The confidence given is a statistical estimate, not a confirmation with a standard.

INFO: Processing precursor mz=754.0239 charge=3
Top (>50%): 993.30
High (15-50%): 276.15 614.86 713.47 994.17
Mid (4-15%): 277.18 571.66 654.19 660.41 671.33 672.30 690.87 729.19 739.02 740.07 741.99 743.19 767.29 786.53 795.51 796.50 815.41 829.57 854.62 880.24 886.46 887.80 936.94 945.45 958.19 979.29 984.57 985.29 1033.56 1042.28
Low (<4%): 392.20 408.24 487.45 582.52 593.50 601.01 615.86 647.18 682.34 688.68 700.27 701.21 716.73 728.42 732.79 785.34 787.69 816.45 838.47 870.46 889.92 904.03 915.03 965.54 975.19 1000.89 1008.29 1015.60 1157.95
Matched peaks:
276.15 y2 +PC(cam)
671.33 y6
728.42 y7 +G
785.34 y8 +G
945.45 y9 +C(cam)
815.41 b8
886.46 b9 +A
571.66 b12²⁺ +AAI
614.86 b13²⁺ +S
795.51 b17²⁺
936.94 b20²⁺ +PAN
993.30 b21²⁺ +I
672.30 y6 M+1
816.45 b8 M+1
Putative IDs:
  KAEC(cam)AVGVAAAISSC(cam)GGPANIPC(cam), probability 99%
Theoretical neutral mass: 2259.0446 Da; Precursor mass error: +2.3 ppm; Matched intensity: 45%; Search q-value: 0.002; Species: Acanthamoeba castellanii; Measured neutral mass: 2259.050 Da; Residues whose order the peaks leave open: K1-V8, A10-I12, P18-N20, P22-C23

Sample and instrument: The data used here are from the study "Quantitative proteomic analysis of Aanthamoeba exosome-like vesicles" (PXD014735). The sample was sourced from Acanthamoeba castellanii. Sample details: strain: ATCC 30010; material: extracellular vesicles from culture supernatant; medium: PYG medium (proteose peptone yeast extract glucose); extract: exosome-like vesicle protein, trypsin digest, desalted. The digestion used trypsin. Mass spectrometer LTQ Orbitrap, fragmentation CID. Expect fragment mass errors of up to 0.5 m/z.